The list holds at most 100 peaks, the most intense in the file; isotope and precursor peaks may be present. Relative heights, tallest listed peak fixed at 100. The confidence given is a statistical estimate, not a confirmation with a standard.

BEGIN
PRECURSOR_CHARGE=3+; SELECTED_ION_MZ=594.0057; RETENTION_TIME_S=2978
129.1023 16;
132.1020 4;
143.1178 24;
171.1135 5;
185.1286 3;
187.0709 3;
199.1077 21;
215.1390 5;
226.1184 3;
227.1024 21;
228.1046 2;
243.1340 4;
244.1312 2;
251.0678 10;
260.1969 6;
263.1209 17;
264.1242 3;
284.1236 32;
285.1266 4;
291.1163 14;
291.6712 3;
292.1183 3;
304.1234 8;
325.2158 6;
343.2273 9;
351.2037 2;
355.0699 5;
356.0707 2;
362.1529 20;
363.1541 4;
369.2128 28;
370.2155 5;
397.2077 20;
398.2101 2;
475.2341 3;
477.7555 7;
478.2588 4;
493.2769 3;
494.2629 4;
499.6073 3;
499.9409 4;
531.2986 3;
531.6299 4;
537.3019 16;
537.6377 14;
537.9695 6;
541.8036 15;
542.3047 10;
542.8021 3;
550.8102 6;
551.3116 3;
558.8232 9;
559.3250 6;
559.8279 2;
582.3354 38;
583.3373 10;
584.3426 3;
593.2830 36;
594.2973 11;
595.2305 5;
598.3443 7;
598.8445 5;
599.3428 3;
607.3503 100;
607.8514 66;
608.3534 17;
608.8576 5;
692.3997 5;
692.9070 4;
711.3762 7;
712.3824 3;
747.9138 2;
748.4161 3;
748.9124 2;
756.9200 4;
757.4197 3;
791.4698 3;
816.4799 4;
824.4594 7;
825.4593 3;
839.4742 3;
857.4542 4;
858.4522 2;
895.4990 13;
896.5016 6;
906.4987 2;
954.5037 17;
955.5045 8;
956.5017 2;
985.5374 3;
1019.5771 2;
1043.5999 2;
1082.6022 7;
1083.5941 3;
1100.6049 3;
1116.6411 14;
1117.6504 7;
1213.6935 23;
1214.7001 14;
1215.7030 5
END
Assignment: GLPEGIPPLDRFLDKL (0.99)
Mods: none
Chemical formula: C83H134N20O23
Monoisotopic mass: 1778.9931 Da
Precursor error: +1.2 ppm
Share of listed intensity explained: 52%
Backbone bonds with an ion: 10 of 15
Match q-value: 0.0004
Matched peaks: 132.1020 y1, 143.1178 a2, 171.1135 b2, 260.1969 y2, 284.1236 internal-PEG, 285.1266 internal-PEG isotope, 369.2128 a4, 370.2155 a4 isotope, 397.2077 b4, 398.2101 b4 isotope, 494.2629 internal-PEGIP, 537.3019 y14 3+, 537.6377 y14 3+ isotope, 537.9695 y14 3+ 2nd isotope, 558.8232 y9 2+, 559.3250 y9 2+ isotope, 559.8279 y9 2+ 2nd isotope, 598.3443 y10-H2O 2+, 598.8445 y10-H2O 2+ isotope, 599.3428 y10-H2O 2+ 2nd isotope, 607.3503 y10 2+, 607.8514 y10 2+ isotope, 608.3534 y10 2+ 2nd isotope, 608.8576 y10 2+ 3rd isotope, 692.3997 y12 2+, 692.9070 y12 2+ isotope, 747.9138 y13-H2O 2+, 748.4161 y13-NH3 2+, 748.9124 y13-NH3 2+ isotope, 756.9200 y13 2+, 757.4197 y13 2+ isotope, 791.4698 y6, 906.4987 y7, 1019.5771 y8, 1116.6411 y9, 1117.6504 y9 isotope, 1213.6935 y10, 1214.7001 y10 isotope, 1215.7030 y10 2nd isotope

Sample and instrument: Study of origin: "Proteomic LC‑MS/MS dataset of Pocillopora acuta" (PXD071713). Source organism: Pocillopora acuta. Experimental condition: material: whole larvae (pool of 10); time: planula larva. The sample was digested using trypsin. Data were collected with HCD fragmentation on Q Exactive HF.